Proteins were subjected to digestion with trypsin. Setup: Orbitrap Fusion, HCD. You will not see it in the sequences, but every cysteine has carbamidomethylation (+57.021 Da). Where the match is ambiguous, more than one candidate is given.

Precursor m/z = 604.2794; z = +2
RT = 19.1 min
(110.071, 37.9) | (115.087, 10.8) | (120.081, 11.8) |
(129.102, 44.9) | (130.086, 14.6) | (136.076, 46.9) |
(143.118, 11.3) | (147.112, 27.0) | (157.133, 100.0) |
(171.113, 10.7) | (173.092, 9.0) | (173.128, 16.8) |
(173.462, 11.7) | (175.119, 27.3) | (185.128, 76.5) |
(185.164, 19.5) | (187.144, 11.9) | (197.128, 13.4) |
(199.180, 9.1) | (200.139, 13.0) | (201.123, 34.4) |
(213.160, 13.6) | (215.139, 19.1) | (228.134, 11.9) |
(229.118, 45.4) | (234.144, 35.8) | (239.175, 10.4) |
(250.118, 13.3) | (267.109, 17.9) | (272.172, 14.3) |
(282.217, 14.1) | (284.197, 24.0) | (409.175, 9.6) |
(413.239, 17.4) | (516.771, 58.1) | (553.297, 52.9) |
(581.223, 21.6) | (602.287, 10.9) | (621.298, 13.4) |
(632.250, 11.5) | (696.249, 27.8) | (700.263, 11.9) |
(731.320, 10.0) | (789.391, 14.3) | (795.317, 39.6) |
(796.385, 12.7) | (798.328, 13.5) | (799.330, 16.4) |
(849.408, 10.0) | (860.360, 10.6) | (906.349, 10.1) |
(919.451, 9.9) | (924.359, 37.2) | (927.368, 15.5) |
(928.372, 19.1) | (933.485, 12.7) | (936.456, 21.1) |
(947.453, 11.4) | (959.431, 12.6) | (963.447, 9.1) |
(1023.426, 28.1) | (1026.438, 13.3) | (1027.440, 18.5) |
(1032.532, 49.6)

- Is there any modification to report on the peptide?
  Yes. To report: oxidation on M9.

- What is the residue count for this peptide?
  Length: 11 residues.

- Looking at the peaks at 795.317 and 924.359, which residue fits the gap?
  With a residue mass of 129.043, glutamate (E) matches the gap of 129.042.

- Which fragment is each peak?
  m/z 147.112: y1
m/z 409.175: y3
m/z 581.223: y5
m/z 696.249: y6
m/z 795.317: y7
m/z 924.359: y8
m/z 1023.426: y9
m/z 185.128: b2
m/z 284.197: b3
m/z 413.239: b4
m/z 129.102: y1-H2O
m/z 130.086: y1-NH3
m/z 632.250: y6-CH4SO
m/z 731.320: y7-CH4SO
m/z 860.360: y8-CH4SO
m/z 906.349: y8-H2O
m/z 959.431: y9-CH4SO
m/z 157.133: a2

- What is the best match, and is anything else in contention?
  ALVEVDGDM[+15.9949]DK
Estimated confidence: almost certain, 99%

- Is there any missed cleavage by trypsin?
  It has none.

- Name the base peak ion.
  m/z 157.133 is due to a2, that is, the first 2 residues (AL), charge 1+, minus CO.

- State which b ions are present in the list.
  b2, b3 and b4.

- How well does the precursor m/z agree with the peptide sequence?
  Against the calculated m/z of 604.2792, the error is +0.4 ppm.